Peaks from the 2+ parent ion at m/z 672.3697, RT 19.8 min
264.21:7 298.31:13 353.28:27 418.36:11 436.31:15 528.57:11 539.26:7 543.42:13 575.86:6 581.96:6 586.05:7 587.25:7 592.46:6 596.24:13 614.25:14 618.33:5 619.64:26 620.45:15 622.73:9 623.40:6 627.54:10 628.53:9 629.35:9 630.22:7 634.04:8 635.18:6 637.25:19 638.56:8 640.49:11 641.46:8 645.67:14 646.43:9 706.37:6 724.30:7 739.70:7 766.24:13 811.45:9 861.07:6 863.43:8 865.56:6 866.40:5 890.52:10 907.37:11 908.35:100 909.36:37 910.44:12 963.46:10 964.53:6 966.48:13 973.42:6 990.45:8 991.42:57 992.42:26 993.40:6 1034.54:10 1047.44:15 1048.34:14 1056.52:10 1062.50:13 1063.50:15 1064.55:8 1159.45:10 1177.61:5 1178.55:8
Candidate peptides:
- LGVR[+10.0083]PSQGGEAPR[+10.0083] | confident, 99%
PTMs: a heavy SILAC label on R4 and a heavy SILAC label on R13
Molecular formula: C43[13C]12H94N12[15N]8O18
Precursor mass error: +2.1 ppm
Matched intensity: 47%
Bonds covered: 8 of 12
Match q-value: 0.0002
From protein: Fibronectin (FN1, P02751)
Residues: 1117-1129
Peak labels:
264.21,y2-H2O
353.28,y3
418.36,b4-H2O
436.31,b4
539.26,y5
596.24,y6
706.37,y7-H2O
724.30,y7
811.45,y8
908.35,y9
909.36,y9 13C
963.46,a10
973.42,b10-H2O
991.42,b10
992.42,b10 13C
1034.54,a11
1056.52,y10-H2O
1062.50,b11
1159.45,b12

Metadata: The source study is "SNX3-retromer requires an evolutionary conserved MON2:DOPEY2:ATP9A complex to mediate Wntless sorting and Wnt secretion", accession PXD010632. This one is from Homo sapiens. Proteins were subjected to digestion with trypsin. Mass spectrometer: LTQ Orbitrap Velos. Fragmentation method: CID. MS2 resolution: low (0.5 m/z tolerance).